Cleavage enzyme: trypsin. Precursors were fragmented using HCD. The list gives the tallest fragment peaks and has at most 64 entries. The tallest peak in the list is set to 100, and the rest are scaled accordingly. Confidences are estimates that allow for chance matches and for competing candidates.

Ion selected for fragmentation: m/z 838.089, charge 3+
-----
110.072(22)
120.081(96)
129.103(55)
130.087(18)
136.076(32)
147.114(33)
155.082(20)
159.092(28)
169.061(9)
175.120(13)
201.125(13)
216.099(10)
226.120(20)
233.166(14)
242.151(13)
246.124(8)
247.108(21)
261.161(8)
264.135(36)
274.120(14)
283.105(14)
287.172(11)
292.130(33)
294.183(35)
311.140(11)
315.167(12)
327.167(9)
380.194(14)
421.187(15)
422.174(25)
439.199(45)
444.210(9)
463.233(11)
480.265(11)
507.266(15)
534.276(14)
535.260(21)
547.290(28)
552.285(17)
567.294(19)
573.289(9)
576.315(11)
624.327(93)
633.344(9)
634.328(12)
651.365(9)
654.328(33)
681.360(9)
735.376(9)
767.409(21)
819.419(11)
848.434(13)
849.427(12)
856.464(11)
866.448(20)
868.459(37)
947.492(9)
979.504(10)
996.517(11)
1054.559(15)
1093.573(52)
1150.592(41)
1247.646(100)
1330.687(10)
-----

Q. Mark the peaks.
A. y1 +K at 147.11, y2 +F at 294.18, y3 +W at 480.27, y4 +S at 567.29, y5 +S at 654.33, y6 +L at 767.41, y7 +T at 868.46, y8 +Q at 996.52, y9 +P at 1093.57, y9(2+) at 547.29, y10 +G at 1150.59, y11 +P at 1247.65, y11(2+) at 624.33, b2 +QY at 292.13, b3 +F at 439.20, b4 +I at 552.29, b8 at 866.45, y1-H2O at 129.10, y1-NH3 at 130.09, y3-NH3 at 463.23, b2-H2O at 274.12, b3-H2O at 421.19, b3-NH3 at 422.17, b4-H2O at 534.28, b4-NH3 at 535.26, b5-H2O at 633.34, b5-NH3 at 634.33, b6-NH3 at 735.38, b8-H2O at 848.43, a2 at 264.14, int(PG) at 155.08, int(VT) at 201.13, int(TGG) at 216.10, int(PQ) at 226.12, int(FI-CO) at 233.17, int(FI) at 261.16, int(YF) at 311.14, int(VTGG) at 315.17, int(PQT) at 327.17, int(PGPQ) at 380.19, imm. F at 120.08, imm. Y at 136.08, imm. W at 159.09

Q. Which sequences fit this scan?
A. QYFIVTGGVEGNPGPQTLSSWFK (0.99)